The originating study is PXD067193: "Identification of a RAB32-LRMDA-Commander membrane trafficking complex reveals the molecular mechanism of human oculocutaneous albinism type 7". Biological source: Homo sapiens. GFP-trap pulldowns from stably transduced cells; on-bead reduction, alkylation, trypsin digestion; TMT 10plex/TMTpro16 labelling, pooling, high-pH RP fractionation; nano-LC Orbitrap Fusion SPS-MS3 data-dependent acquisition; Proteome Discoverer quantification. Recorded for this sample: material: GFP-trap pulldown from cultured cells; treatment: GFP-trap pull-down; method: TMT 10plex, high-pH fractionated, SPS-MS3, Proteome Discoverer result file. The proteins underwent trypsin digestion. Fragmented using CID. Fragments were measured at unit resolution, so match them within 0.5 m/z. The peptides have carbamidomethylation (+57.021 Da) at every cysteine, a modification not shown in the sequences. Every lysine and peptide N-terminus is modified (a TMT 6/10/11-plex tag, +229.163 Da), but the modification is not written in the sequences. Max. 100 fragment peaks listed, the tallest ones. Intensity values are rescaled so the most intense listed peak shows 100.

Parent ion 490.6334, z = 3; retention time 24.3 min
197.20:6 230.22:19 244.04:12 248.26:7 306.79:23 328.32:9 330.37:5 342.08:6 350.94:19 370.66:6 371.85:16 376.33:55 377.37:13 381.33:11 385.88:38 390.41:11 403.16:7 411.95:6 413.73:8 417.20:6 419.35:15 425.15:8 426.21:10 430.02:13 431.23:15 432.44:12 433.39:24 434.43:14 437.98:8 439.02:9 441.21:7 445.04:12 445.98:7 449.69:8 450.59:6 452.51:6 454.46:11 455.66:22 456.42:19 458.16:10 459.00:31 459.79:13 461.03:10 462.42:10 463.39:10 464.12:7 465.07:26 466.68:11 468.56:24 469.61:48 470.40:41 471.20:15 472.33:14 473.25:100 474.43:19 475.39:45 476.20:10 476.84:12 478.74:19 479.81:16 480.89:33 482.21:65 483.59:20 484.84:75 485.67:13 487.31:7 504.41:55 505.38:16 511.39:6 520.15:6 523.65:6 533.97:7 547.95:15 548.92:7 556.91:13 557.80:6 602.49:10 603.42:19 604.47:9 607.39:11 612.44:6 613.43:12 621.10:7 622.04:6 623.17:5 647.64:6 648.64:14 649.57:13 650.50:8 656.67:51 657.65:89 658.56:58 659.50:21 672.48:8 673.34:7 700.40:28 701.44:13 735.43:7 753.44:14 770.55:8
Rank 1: RPEASPVQK (99%)
PTMs: only the fixed ones; Molecular formula: C59[13C]8H114N16[15N]2O18; Intensity explained: 22%; Bonds covered: 5 of 8; Source protein: MAP7 domain-containing protein 1 (MAP7D1, Q3KQU3); Residues: 406-414; Measured neutral mass: 1468.878 Da; Stretches of unproven order: R1-E3, A4-S5
Fragment ions:
- 350.94: y4²⁺
- 376.33: y1
- 377.37: y1 isotope
- 385.88: b5²⁺
- 430.02: y6²⁺
- 484.84: prec-H2O³⁺
- 487.31: y2-NH3
- 504.41: y2
- 505.38: y2 isotope
- 547.95: b8²⁺
- 603.42: y3
- 604.47: y3 isotope
- 612.44: b3
- 700.40: y4
- 701.44: y4 isotope
- 770.55: b5